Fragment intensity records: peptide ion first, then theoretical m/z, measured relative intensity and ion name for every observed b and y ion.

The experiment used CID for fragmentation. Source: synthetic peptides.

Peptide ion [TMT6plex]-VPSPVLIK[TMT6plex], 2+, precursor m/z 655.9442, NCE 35
  329.239  38 b_1
  376.276  11 y_1
  399.786  4 y_5++
  489.360  8 y_2
  491.829  2 y_7++
  513.323  4 b_3
  602.444  9 y_3
  709.445  3 b_5
  798.565  11 y_5
  822.529  4 b_6
  885.597  2 y_6
  935.613  5 b_7
  982.650  100 y_7

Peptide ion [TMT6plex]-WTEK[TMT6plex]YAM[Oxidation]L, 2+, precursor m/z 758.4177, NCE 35
  279.137  2 y_2
  416.250  16 b_1
  500.273  1 y_6++
  502.302  16 b_4++
  513.238  3 y_4
  517.297  6 b_2
  583.834  30 b_5++
  619.353  100 b_6++
  646.340  21 b_3
  692.870  54 b_7++
  870.496  15 y_5
  999.538  4 y_6
  1003.598  4 b_4
  1100.586  16 y_7
  1166.661  5 b_5
  1237.698  5 b_6

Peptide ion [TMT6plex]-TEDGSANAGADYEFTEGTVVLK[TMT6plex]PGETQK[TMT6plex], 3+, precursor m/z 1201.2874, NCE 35
  376.276  4 y_1
  460.260  3 b_2
  504.334  2 y_2
  575.287  21 b_3
  605.382  7 y_3
  623.382  6 y_7++
  632.309  2 b_4
  679.924  5 y_8++
  719.341  4 b_5
  729.458  7 y_9++
  734.425  3 y_4
  778.992  2 y_10++
  790.378  7 b_6
  791.446  7 y_5
  829.516  3 y_11++
  858.027  11 y_12++
  888.499  100 y_6
  904.421  12 b_7
  922.548  4 y_13++
  975.458  12 b_8
  1032.479  5 b_9
  1046.606  8 y_15++
  1103.517  11 b_10
  1111.128  2 y_16++
  1218.544  20 b_11
  1245.757  21 y_7
  1250.173  2 y_18++
  1285.691  2 y_19++
  1314.202  5 y_20++
  1349.721  7 y_21++
  1357.682  74 b_22++
  1358.841  40 y_8
  1381.607  6 b_12
  1406.742  4 y_22++
  1434.719  2 b_24++
  1457.909  16 y_9
  1499.240  3 b_25++
  1510.650  10 b_13
  1514.287  26 y_25++
  1556.978  4 y_10
  1571.801  3 y_26++
  1613.793  2 b_27++
  1658.025  7 y_11
  1715.047  7 y_12
  1758.766  2 b_15
  1844.089  2 y_13
  1887.808  3 b_16
  1945.137  2 y_14